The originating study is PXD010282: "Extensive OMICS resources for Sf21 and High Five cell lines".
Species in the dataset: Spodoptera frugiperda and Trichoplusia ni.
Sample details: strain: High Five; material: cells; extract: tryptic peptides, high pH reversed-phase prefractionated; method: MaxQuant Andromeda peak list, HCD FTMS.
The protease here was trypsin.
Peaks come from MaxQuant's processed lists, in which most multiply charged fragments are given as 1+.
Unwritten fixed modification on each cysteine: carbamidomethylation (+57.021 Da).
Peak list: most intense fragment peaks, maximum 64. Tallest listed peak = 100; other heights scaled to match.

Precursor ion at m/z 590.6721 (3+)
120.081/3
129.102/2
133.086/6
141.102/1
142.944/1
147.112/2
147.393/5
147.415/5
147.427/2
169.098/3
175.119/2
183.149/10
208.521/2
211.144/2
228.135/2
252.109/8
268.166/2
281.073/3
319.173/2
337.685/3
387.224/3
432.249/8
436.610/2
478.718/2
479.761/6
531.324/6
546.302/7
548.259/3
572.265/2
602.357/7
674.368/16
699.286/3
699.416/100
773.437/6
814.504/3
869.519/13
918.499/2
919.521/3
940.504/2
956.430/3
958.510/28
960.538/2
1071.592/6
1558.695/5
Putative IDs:
* HPTPIQVQGIPAVLSGR (confident)
Elemental formula: C79H132N24O22; Calculated monoisotopic mass: 1768.9948 Da; Mass error: -0.2 ppm; Share of listed intensity explained: 78%; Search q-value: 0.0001; Organism: Trichoplusia ni; Stretches of unproven order: H1-I5, S15-G16
Peak assignments:
120.081/3 [?]
129.102/2 [?]
133.086/6 [?]
141.102/1 [int PA-28]
142.944/1 [?]
147.112/2 [?]
147.393/5 [?]
147.415/5 [?]
147.427/2 [?]
169.098/3 [int PA]
175.119/2 [y1]
183.149/10 [int PI-28]
208.521/2 [?]
211.144/2 [int PI]
228.135/2 [int QV]
252.109/8 [?]
268.166/2 [int GIP]
281.073/3 [?]
319.173/2 [y3]
337.685/3 [b6^2]
387.224/3 [b7^2]
432.249/8 [y4]
436.610/2 [?]
478.718/2 [?]
479.761/6 [b9^2]
531.324/6 [y5]
546.302/7 [b5]
548.259/3 [?]
572.265/2 [?]
602.357/7 [y6]
674.368/16 [b6]
699.286/3 [?]
699.416/100 [y7]
773.437/6 [b7]
814.504/3 [?]
869.519/13 [y9]
918.499/2 [?]
919.521/3 [?]
940.504/2 [b9-18]
956.430/3 [?]
958.510/28 [b9]
960.538/2 [?]
1071.592/6 [b10]
1558.695/5 [?]